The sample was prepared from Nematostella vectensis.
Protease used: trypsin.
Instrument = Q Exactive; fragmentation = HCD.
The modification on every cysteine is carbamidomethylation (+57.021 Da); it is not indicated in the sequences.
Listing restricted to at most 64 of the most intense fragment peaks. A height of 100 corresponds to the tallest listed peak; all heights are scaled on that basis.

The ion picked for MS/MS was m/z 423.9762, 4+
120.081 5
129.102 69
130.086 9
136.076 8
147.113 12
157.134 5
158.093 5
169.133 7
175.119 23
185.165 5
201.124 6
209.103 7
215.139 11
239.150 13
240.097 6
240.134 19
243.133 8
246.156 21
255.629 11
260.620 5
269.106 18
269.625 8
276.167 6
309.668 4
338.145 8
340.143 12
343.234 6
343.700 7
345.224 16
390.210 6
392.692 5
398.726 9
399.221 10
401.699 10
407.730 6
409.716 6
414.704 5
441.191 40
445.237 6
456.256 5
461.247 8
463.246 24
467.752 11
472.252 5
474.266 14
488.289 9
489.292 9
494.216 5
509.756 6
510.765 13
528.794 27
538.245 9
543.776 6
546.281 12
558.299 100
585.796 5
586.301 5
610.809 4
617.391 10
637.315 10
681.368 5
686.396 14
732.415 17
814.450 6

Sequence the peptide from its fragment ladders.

With a charge of 4+, the precursor at m/z 423.9762 amounts to 1691.876 Da as a neutral molecule.

y-ion series, C-terminus onward, starting at 19.018 (water plus a proton):
y1 175.119: +156.101 = R
y3 390.210: +215.091 = tentatively N + T, or Q + S, order unknown
y4 461.247: +71.037 = A
y5 558.299: +97.052 = P
y6 686.396: +128.097 = K
y7 814.450: +128.054 = Q
Difference between MH+ and the last y ion: 878.43 = unidentified residues

b series read N-terminus first; origin at a proton (1.007):
b2 269.106: +268.099 = tentatively H + M, order unknown
b3 340.143: +71.037 = A
b4 441.191: +101.048 = T
b5 538.245: +97.054 = P
b6 637.315: +99.070 = V

Across the two ladders, b 637.315 to the complement of y 814.450: 242.13 = tentatively E + L/I, or K + N, order unknown

Together the steps give <gap 268.099>ATPV<gap 242.13>QKPA<gap 215.091>R, with each open stretch written as its mass.

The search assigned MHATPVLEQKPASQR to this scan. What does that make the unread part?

The gap of 268.099 is MH, calculated 268.099.
The gap of 242.13 is LE, calculated 242.127.
The gap of 215.091 is SQ, calculated 215.091.
The peptide's calculated mass is 1691.878 Da.

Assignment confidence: firm, 99%
Matched peaks:
158.093: y1-NH3
175.119: y1
209.103: internal HA
215.139: internal LE-CO
243.133: internal LE
260.620: b5-H2O++
269.106: b2
269.625: b5++
340.143: b3
343.700: y6++
390.210: y3
398.726: y7-H2O++
399.221: y7-NH3++
407.730: y7++
441.191: b4
461.247: y4
463.246: y8-H2O++
472.252: y8++
528.794: y9++
538.245: b5
558.299: y5
637.315: b6
686.396: y6
814.450: y7